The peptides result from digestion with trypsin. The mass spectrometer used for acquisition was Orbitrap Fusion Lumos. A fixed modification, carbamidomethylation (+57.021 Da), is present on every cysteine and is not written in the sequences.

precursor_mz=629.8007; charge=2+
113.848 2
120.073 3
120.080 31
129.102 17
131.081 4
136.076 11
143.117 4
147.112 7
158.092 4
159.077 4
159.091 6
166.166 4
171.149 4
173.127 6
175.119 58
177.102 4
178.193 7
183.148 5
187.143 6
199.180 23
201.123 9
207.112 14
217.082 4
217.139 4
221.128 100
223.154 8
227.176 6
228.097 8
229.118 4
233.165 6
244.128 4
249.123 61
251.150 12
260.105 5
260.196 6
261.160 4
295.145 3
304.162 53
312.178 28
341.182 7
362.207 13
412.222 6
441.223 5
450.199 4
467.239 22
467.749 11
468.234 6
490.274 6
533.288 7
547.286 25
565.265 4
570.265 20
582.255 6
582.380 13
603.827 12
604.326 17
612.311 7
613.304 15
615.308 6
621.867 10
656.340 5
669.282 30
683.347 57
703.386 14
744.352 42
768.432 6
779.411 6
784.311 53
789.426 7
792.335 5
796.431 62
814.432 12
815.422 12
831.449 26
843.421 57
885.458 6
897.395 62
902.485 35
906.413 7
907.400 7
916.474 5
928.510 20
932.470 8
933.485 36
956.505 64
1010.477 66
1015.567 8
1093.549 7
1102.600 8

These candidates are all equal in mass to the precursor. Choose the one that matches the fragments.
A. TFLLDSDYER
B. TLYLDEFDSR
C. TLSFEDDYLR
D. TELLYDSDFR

TFLLDSDYER, option A. Compare the matched b and y ions: 9 for A, 1 for B, 1 for C and 1 for D.

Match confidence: 0.99
Annotated peaks: 221.128 a2; 1010.477 y8; 897.395 y7; 249.123 b2; 175.119 y1; 784.311 y6; 304.162 y2; 120.080 imm F; 669.282 y5; 362.207 b3; 136.076 imm Y; 582.255 y4; 450.199 y3-NH3; 158.092 y1-NH3